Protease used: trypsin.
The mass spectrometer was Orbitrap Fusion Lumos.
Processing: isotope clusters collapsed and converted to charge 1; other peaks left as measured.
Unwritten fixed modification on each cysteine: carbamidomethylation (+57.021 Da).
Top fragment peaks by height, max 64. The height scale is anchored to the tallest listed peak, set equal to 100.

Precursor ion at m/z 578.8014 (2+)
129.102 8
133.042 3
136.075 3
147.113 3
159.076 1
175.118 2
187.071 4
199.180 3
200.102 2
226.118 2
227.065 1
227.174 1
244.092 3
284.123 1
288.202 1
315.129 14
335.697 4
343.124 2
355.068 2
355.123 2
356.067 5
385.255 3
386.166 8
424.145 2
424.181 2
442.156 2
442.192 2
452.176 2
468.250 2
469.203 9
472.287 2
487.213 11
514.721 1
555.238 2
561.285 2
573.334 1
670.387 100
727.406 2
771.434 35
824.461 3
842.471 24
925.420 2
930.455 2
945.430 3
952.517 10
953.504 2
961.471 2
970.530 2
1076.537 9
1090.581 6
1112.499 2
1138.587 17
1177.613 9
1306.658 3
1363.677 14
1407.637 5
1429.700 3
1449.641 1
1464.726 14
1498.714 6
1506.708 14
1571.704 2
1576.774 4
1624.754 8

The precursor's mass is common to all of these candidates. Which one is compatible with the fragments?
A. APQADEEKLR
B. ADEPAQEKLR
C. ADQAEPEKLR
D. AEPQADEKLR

C, ADQAEPEKLR. Matching the b and y ions to the spectrum gives 2 for A, 4 for B, 8 for C and 2 for D.

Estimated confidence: 98%
Ion assignments: a2 (159.08) | y1 (175.12) | b2 (187.07) | y2 (288.20) | b3 (315.13) | b4 (386.17) | y6 (771.43) | y7-H2O (824.46) | y7 (842.47) | y8-H2O (952.52) | y8-NH3 (953.50) | y8 (970.53)